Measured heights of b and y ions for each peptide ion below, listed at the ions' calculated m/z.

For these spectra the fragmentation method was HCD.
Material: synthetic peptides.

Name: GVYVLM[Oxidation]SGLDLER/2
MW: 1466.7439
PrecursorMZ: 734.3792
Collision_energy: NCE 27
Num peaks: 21
157.097 6 b2
175.119 9 y1
304.162 7 y2
320.160 100 b3
417.246 14 y3
419.229 43 b4
468.726 7 y8^2+
525.268 26 y9^2+
532.273 12 y4
574.803 9 y10^2+
645.357 7 y5
656.334 27 y11^2+
679.348 6 b6
702.378 37 y6
766.380 3 b7
789.410 64 y7
823.402 1 b8
936.445 70 y8
1049.530 81 y9
1148.598 24 y10
1311.661 7 y11

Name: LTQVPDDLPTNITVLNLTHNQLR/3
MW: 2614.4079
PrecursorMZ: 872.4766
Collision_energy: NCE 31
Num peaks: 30
175.119 21 y1
215.139 10 b2
288.203 7 y2
334.185 3 y5^2+
343.198 76 b3
416.262 7 y3
442.266 25 b4
530.305 17 y4
539.319 4 b5
654.873 6 y11^2+
667.363 29 y5
711.415 3 y12^2+
768.411 39 y6
818.960 4 y14^2+
867.487 97 y15^2+
881.495 18 y7
924.029 19 y16^2+
981.542 11 y17^2+
995.538 43 y8
1039.055 4 y18^2+
1087.582 100 y19^2+
1108.622 58 y9
1137.116 7 y20^2+
1207.691 29 y10
1308.738 85 y11
1421.822 22 y12
1535.865 11 y13
1636.913 10 y14
1733.966 44 y15
1734.927 35 b16

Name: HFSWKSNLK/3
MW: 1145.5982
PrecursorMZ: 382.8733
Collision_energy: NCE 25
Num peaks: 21
147.113 28 y1
231.140 3 y4^2+
260.197 13 y2
279.627 3 b4^2+
285.135 52 b2
295.187 5 y5^2+
343.674 4 b5^2+
372.167 26 b3
374.240 9 y3
387.190 7 b6^2+
388.227 6 y6^2+
431.743 15 y7^2+
444.212 13 b7^2+
461.272 100 y4
500.754 13 b8^2+
505.277 32 y8^2+
558.246 18 b4
589.367 25 y5
686.341 5 b5
775.446 5 y6
862.478 3 y7

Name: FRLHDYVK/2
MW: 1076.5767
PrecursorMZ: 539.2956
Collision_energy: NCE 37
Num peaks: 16
147.113 44 y1
246.181 13 y2
277.664 8 b4^2+
304.177 7 b2
335.177 86 b5^2+
409.245 8 y3
416.709 22 b6^2+
417.261 2 b3
466.243 2 b7^2+
524.271 3 y4
554.320 13 b4
661.330 1 y5
669.347 100 b5
774.414 3 y6
832.410 32 b6
931.478 8 b7

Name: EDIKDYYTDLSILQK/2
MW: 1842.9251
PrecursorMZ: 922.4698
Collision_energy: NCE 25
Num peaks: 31
147.113 10 y1
245.077 15 b2
275.171 18 y2
358.161 11 b3
388.255 27 y3
486.256 4 b4
501.340 8 y4
588.372 16 y5
601.283 20 b5
628.788 2 b10^2+
672.304 4 b11^2+
701.456 22 y6
743.893 56 y12^2+
764.346 16 b6
785.388 2 b13^2+
800.435 100 y13^2+
816.483 10 y7
857.949 8 y14^2+
917.530 29 y8
927.409 10 b7
1028.457 4 b8
1080.594 37 y9
1143.484 12 b9
1243.657 30 y10
1256.568 6 b10
1343.600 7 b11
1358.684 54 y11
1456.684 7 b12
1486.779 9 y12
1569.768 7 b13
1697.827 3 b14

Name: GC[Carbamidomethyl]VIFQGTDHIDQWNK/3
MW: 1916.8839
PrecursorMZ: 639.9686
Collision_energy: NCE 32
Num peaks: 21
147.113 31 y1
218.059 100 b2
261.156 31 y2
317.128 43 b3
430.212 6 b4
447.235 6 y3
575.294 14 y4
577.280 5 b5
607.283 23 y10^2+
671.313 11 y11^2+
690.321 11 y5
736.335 12 b13^2+
744.847 74 y12^2+
801.389 45 y13^2+
803.405 9 y6
850.923 21 y14^2+
940.464 14 y7
1055.490 8 y8
1156.538 6 y9
1213.560 25 y10
1341.618 6 y11

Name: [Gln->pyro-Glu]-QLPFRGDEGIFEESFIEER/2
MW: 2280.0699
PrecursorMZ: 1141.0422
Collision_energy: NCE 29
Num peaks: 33
175.119 66 y1
304.162 100 y2
322.176 6 b3
433.204 15 y3
546.288 8 y4
548.775 2 b10^2+
625.346 22 b5
682.367 6 b6
693.357 8 y5
751.352 3 b13^2+
780.389 41 y6
794.868 2 b14^2+
797.394 88 b7
906.924 5 y15^2+
909.431 30 y7
926.437 38 b8
983.458 6 b9
1028.984 12 y17^2+
1038.474 11 y8
1096.542 24 b10
1185.542 21 y9
1243.611 11 b11
1298.626 5 y10
1355.648 38 y11
1372.653 21 b12
1484.690 46 y12
1501.696 19 b13
1588.728 6 b14
1599.717 3 y13
1656.739 17 y14
1735.796 7 b15
1848.880 6 b16
1977.923 19 b17

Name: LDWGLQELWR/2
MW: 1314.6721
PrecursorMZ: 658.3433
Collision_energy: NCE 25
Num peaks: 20
175.119 17 y1
229.118 19 b2
361.198 23 y2
415.198 9 b3
422.737 2 y6^2+
472.219 22 b4
474.282 14 y3
544.288 100 y8^2+
585.303 14 b5
601.801 6 y9^2+
603.325 28 y4
713.362 7 b6
731.383 62 y5
842.404 4 b7
844.468 26 y6
901.489 79 y7
955.488 4 b8
1087.568 25 y8
1141.568 2 b9
1202.595 14 y9

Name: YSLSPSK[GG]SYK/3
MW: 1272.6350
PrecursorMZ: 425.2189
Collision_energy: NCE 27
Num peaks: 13
147.113 36 y1
251.103 37 b2
310.176 21 y2
364.187 8 b3
397.208 39 y3
412.219 100 y6^2+
451.219 22 b4
455.735 50 y7^2+
512.277 5 y8^2+
639.346 28 y4
726.378 30 y5
823.431 69 y6
910.463 42 y7

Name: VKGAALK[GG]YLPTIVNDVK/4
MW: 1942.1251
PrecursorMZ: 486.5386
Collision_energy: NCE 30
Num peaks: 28
147.113 19 y1
228.171 14 b2
246.181 47 y2
285.192 3 b3
287.663 10 y5^2+
344.205 4 y6^2+
356.229 5 b4
361.208 9 y3
391.748 7 b7^2+
427.266 16 b5
443.256 17 y8^2+
473.279 8 b8^2+
475.251 53 y4
499.798 2 y9^2+
528.315 1 b14^3+
529.821 16 b9^2+
540.350 25 b6
574.320 100 y5
578.348 4 b10^2+
628.872 15 b11^2+
685.414 4 b12^2+
687.404 34 y6
782.488 9 b7
788.451 13 y7
849.483 1 b15^2+
885.504 13 y8
945.552 7 b8
1058.636 14 b9

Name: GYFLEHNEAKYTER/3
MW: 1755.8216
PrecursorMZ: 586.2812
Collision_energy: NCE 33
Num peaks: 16
175.119 14 y1
221.092 20 b2
304.162 4 y2
368.160 9 b3
405.209 17 y3
481.245 3 b4
568.273 50 y4
574.278 68 y9^2+
638.799 25 y10^2+
695.341 47 y11^2+
727.341 6 b12^2+
747.346 3 b6
768.876 100 y12^2+
1010.490 42 y8
1147.549 14 y9
1276.592 9 y10

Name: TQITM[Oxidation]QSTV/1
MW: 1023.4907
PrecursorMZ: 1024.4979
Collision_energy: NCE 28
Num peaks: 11
230.114 82 b2
343.198 56 b3
434.225 36 y4
444.245 61 b4
581.260 75 y5
591.281 69 b5
682.308 69 y6
719.339 100 b6
795.392 34 y7
806.371 54 b7
907.419 25 b8

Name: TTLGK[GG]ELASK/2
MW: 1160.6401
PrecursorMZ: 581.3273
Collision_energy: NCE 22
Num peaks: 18
147.113 9 y1
203.103 36 b2
234.145 24 y2
305.182 22 y3
316.187 7 b3
373.208 4 b4
418.266 8 y4
480.280 100 y8^2+
530.803 22 y9^2+
547.309 8 y5
615.346 9 b5
744.389 5 b6
789.446 10 y6
846.468 73 y7
857.473 15 b7
928.510 23 b8
959.552 65 y8
1015.542 13 b9